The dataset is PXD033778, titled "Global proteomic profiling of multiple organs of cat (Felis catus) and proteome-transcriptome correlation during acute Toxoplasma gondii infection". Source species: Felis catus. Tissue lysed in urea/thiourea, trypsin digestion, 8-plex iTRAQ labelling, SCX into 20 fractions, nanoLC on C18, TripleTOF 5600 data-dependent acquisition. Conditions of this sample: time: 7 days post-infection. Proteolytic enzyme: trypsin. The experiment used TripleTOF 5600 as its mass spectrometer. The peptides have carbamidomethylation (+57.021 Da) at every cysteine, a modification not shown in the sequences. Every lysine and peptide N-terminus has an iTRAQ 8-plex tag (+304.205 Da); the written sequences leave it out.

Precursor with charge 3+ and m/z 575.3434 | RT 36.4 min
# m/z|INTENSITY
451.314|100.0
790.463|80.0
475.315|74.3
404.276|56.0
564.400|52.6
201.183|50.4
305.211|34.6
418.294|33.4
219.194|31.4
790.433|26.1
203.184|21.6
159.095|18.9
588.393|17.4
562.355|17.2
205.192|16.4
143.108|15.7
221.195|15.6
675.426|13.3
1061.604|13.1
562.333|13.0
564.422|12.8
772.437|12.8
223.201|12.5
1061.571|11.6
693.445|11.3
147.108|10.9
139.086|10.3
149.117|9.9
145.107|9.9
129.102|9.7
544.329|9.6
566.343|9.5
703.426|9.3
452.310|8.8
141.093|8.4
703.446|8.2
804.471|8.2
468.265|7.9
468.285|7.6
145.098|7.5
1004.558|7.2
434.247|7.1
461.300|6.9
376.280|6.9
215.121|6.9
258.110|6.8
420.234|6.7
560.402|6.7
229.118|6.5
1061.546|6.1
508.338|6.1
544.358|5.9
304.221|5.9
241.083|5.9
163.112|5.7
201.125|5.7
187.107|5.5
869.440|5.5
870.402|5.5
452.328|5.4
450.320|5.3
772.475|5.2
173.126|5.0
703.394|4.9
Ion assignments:
229.118	internal LD
305.211	whole tag
376.280	a1+
404.276	b1+
451.314	y1+
475.315	b2+
544.329	b3-H2O+
562.355	b3+
564.400	y2+
675.426	b4+
772.437	b5-H2O+
790.463	b5+
1004.558	b7+
1061.571	b8+
Peptide candidates:
* VASLDVDGVIK (almost certain, 99%)
Molecular formula: C63[13C]14H134N18[15N]2O23
Calculated mass: 1723.0341 Da
Explained intensity: 46%
Bonds covered: 9 of 10
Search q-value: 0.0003
Neutral mass: 1723.008 Da
Residues the ladder does not order: V6-D7